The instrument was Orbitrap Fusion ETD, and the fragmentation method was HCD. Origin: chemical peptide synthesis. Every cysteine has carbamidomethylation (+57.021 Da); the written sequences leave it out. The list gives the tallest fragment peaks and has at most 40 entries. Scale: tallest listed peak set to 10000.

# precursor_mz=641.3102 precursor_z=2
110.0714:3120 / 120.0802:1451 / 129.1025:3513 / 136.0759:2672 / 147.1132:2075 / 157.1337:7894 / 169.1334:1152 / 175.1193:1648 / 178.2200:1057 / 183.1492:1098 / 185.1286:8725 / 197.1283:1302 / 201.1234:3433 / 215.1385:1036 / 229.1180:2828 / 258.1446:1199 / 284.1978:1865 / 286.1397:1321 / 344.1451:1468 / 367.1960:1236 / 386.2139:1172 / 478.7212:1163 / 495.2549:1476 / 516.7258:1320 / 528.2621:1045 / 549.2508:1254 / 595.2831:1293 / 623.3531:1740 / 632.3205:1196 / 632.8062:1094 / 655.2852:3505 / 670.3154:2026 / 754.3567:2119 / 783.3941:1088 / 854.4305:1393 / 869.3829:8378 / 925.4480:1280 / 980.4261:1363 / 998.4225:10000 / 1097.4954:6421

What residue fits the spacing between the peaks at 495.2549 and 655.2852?
Gap: 160.0303 | Match: cysteine (C) with carbamidomethylation | Residue mass: 160.0306

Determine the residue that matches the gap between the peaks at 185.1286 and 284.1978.
Gap 99.0692: valine (V), residue mass 99.0684.

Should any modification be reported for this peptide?
No.

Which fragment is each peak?
m/z 147.1132: y1
m/z 367.1960: y3
m/z 495.2549: y4
m/z 655.2852: y5
m/z 754.3567: y6
m/z 869.3829: y7
m/z 998.4225: y8
m/z 1097.4954: y9
m/z 549.2508: y9++
m/z 185.1286: b2
m/z 284.1978: b3
m/z 528.2621: b5
m/z 129.1025: y1-H2O
m/z 980.4261: y8-H2O
m/z 157.1337: a2
m/z 632.8062: precursor-NH3++
m/z 201.1234: int(VE-CO)
m/z 229.1180: int(VE)
m/z 344.1451: int(VED)
m/z 136.0759: immonium Y

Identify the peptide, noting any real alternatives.
  ALVEDVCQGYK, 0.99

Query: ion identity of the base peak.
m/z: 998.4225 | Ion: y8 | Description: the last 8 residues (EDVCQGYK), charge 1+

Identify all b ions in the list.
b2, b3 and b5.